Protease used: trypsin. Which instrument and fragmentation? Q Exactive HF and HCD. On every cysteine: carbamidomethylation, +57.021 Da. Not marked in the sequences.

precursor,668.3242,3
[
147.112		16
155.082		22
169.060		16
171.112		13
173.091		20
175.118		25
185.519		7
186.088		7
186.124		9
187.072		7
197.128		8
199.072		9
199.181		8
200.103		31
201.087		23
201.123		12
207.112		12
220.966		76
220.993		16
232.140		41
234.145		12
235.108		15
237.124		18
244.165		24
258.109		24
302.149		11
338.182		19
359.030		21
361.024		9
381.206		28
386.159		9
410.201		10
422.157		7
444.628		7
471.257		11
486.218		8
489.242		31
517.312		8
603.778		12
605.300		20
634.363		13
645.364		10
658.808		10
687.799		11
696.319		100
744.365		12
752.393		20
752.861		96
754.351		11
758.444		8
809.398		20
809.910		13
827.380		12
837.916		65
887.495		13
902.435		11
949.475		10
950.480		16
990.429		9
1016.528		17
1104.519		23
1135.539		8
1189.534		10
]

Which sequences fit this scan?
GAAEGILGQGGDTDRPFEGR
Probability correct: 99%

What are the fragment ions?
  175.12 y1
  232.14 y2
  605.30 y5
  381.21 y6++
  489.24 y8++
  603.78 y11++
  696.32 y13++
  752.86 y14++
  809.40 y15++
  837.92 y16++
  902.44 y17++
  200.10 b3
  1189.53 y11-NH3
  658.81 y12-H2O++
  687.80 y13-NH3++
  169.06 internal-EG-H2O
  171.11 internal-GI
  173.09 internal-AE-CO
  186.09 internal-GQ
  187.07 internal-EG
  201.09 internal-AE
  258.11 internal-AEG

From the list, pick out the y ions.
y1, y2, y5, y6, y8, y11, y13, y14, y15, y16 and y17.

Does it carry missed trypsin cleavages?
Zero missed sites.

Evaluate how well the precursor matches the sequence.
The error is +0.2 ppm relative to the theoretical m/z of 668.3241.